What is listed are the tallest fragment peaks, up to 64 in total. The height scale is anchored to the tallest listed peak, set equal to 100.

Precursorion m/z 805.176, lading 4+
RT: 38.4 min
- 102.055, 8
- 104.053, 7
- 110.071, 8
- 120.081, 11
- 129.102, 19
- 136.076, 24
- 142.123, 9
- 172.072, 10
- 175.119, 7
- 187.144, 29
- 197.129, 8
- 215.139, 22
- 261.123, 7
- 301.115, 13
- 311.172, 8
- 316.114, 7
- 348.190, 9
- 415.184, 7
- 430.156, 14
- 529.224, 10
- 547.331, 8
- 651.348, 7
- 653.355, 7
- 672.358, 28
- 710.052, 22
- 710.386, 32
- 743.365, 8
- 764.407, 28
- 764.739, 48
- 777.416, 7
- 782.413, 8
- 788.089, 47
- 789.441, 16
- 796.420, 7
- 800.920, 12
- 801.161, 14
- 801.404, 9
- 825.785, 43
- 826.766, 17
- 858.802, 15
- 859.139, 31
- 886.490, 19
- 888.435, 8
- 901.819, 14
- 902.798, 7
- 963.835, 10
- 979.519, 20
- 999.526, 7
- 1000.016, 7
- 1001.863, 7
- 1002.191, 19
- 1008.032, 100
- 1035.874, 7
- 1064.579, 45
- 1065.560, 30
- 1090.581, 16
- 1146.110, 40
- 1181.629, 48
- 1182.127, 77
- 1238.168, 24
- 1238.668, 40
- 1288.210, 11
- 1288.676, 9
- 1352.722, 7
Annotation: y1 = 175.119, y10++ = 547.331, y14++ = 789.441, y16++ = 886.490, y18++ = 979.519, y18+++ = 653.355, y19++ = 1008.032, y19+++ = 672.358, y20++ = 1064.579, y20+++ = 710.052, y21++ = 1146.110, y21+++ = 764.407, y22++ = 1181.629, y22+++ = 788.089, y23++ = 1238.168, y23+++ = 825.785, y24+++ = 858.802, y25+++ = 901.819, y27+++ = 963.835, y28+++ = 1001.863, b2 = 215.139, b7 = 743.365, y19-NH3++ = 999.526, b2-H2O = 197.129, b3-H2O = 311.172, a2 = 187.144, precursor-NH3++++ = 800.920, int. NG = 172.072, int. NGE = 301.115, int. GEE = 316.114, int. IAY = 348.190, int. GEEV = 415.184, int. NGEE = 430.156, Imm-E = 102.055, Imm-H = 110.071, Imm-Y = 136.076, y20+++ isotope = 710.386, y21+++ isotope = 764.739, y24+++ isotope = 859.139, y28+++ isotope = 1002.191, y22++ isotope = 1182.127, y23++ isotope = 1238.668
Assignment: LTNGEEVIAYIGGEGHNLQEHSIVLVRGGR - probable
Modifications: none; Backbone bonds with an ion: 14 of 29; Protein's organism: Akkermansia muciniphila

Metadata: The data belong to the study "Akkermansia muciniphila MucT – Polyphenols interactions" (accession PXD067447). The material is from Akkermansia muciniphila ATCC BAA-835. The sample: strain: MucT (ATCC BAA-835); material: cells; medium: basal medium; treatment: vehicle control; time: 12 h. The digestion used trypsin. Fragmentation by HCD; spectra measured on Orbitrap Exploris 480.